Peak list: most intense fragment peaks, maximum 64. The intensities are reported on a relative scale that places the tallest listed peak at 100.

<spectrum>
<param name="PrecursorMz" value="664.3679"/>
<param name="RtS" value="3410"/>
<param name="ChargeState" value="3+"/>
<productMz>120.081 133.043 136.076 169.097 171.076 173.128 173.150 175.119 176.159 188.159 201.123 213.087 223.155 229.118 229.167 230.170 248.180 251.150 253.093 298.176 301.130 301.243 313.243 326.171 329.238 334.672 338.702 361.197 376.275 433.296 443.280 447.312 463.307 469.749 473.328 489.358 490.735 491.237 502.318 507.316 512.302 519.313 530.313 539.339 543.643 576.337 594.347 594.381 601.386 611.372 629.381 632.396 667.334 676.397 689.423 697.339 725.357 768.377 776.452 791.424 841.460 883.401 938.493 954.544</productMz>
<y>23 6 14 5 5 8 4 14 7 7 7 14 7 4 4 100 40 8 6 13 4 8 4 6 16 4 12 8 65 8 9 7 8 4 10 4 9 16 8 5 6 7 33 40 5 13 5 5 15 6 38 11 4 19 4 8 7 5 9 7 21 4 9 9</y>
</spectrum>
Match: [TMT6plex]-VNSVPN[Deamidated]IVFDHYK[TMT6plex] [85%]
Modifications: a TMT 6/10/11-plex tag on the N-terminus, deamidation on N6 and a TMT 6/10/11-plex tag on K13 | Molecular formula: C87[13C]8H145N19[15N]2O25 | Error: -5.6 ppm | Bonds covered: 11 of 12 | Source protein: Hemocyanin type 1 (A0A7R6RYX0) | Measured neutral mass: 1990.082 Da | Residues whose order the peaks leave open: P5-N6
Peaks accounted for: 376.275 y1 | 539.339 y2 | 676.397 y3 | 338.702 y3(2+) | 791.424 y4 | 938.493 y5 | 469.749 y5(2+) | 329.238 b1 | 443.280 b2 | 530.313 b3 | 629.381 b4 | 841.460 b6 | 954.544 b7 | 512.302 b3-H2O | 611.372 b4-H2O | 301.243 a1 | 502.318 a3 | 601.386 a4 | 201.123 int N[Deamidated]I-CO | 213.087 int PN[Deamidated] | 229.118 int N[Deamidated]I | 253.093 int DH | 301.130 int HY | 326.171 int PN[Deamidated]I | 120.081 imm(F) | 136.076 imm(Y) | 230.170 cleaved tag

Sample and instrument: The sample was obtained from Haliotis discus hannai. Protease used: trypsin. Recorded with HCD fragmentation (instrument: LTQ FT).